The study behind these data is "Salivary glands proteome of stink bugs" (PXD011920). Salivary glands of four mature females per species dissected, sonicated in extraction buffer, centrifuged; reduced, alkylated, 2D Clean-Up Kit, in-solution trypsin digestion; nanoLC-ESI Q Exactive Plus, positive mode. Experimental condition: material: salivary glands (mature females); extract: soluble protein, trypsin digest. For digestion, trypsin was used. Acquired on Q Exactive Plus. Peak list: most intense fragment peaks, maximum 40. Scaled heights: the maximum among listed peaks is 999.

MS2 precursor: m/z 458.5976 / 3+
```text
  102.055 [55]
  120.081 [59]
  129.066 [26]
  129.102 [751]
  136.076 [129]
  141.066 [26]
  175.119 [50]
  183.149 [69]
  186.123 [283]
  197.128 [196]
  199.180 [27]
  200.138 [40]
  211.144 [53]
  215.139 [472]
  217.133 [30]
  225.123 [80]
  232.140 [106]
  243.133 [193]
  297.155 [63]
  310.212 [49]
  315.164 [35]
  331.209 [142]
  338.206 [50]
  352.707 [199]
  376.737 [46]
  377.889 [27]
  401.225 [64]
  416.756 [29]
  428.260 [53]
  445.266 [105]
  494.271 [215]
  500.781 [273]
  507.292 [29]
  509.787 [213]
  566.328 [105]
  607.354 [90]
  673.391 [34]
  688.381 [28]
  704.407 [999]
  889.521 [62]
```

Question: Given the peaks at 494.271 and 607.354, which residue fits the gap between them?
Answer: Gap: 113.083 | Match: leucine or isoleucine (L/I) | Residue mass: 113.084

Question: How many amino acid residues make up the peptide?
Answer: Residue count: 12.

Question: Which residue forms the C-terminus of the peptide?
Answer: Arginine, i.e. R.

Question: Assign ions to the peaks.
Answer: 175.119 [y(1)+ +R], 232.140 [y(2)+ +G], 331.209 [y(3)+ +V], 494.271 [y(4)+ +Y], 607.354 [y(5)+ +L], 704.407 [y(6)+ +P], 352.707 [y(6)++], 416.756 [y(7)++ +K], 889.521 [y(8)+ +G], 445.266 [y(8)++], 509.787 [y(9)++ +E], 566.328 [y(10)++ +I], 377.889 [y(10)+++], 243.133 [b(2)+ +EL], 500.781 [y(9)-H2O++], 225.123 [b(2)-H2O+], 338.206 [b(3)-H2O+], 102.055 [a(1)+], 215.139 [a(2)+], 183.149 [int PL-CO], 186.123 [int GK], 211.144 [int PL], 297.155 [int EGK-H2O], 315.164 [int EGK], 136.076 [immonium Y]

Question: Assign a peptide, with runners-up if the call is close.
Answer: {"ELIEGKPLYVGR": 0.99}